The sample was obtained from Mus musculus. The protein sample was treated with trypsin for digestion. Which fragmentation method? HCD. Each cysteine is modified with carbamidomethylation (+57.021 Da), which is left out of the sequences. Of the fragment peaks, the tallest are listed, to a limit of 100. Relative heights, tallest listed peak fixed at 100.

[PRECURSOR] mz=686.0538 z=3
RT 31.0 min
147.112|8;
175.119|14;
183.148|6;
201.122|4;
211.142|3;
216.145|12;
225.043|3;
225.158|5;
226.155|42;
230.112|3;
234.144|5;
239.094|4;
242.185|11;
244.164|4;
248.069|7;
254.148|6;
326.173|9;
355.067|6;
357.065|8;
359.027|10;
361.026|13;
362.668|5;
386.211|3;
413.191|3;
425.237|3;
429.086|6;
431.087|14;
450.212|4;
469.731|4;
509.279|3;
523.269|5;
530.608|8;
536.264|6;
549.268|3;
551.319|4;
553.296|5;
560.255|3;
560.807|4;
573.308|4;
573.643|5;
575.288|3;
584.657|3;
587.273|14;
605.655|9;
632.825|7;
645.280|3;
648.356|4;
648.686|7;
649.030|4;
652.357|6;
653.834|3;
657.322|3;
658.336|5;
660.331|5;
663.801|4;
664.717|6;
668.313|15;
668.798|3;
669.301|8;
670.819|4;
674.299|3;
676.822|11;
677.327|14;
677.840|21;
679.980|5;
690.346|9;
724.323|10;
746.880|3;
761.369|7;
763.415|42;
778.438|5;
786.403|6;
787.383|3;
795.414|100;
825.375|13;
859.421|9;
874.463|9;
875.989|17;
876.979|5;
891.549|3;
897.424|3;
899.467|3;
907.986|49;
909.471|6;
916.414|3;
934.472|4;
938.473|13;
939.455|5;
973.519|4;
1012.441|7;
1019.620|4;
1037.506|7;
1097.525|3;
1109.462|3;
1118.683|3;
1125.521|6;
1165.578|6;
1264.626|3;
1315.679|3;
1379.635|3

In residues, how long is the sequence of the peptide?
Residues: 17.

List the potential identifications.
LKPKPIDVQVITHHM(ox)QR (prob. 0.99)

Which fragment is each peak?
795.414: y13^2; 907.986: y15^2; 763.415: y13-CH4SO^2; 875.989: y15-CH4SO^2; 587.273: y4; 175.119: y1; 825.375: y6; 938.473: y7; 242.185: b2; 724.323: y5; 605.655: y15^3; 690.346: y11^2; 874.463: y7-CH4SO; 632.825: y10^2; 648.686: y16^3 iso1; 664.717: precursor-CH4SO^3; 786.403: y13-H2O^2; 1165.578: y9; 523.269: y4-CH4SO; 362.668: y5^2; 660.331: y5-CH4SO; 225.158: b2-NH3; 553.296: PIDVQ internal; 573.643: y14^3 iso1; 469.731: y7^2; 450.212: y3; 551.319: PKPID internal; 1019.620: b9; 648.356: y16^3; 573.308: y14^3; 899.467: y15-NH3^2; 425.237: PIDV internal; 1118.683: b10; 413.191: y6^2; 746.880: y12^2; 891.549: b8; 1315.679: y11-CH4SO; 386.211: y3-CH4SO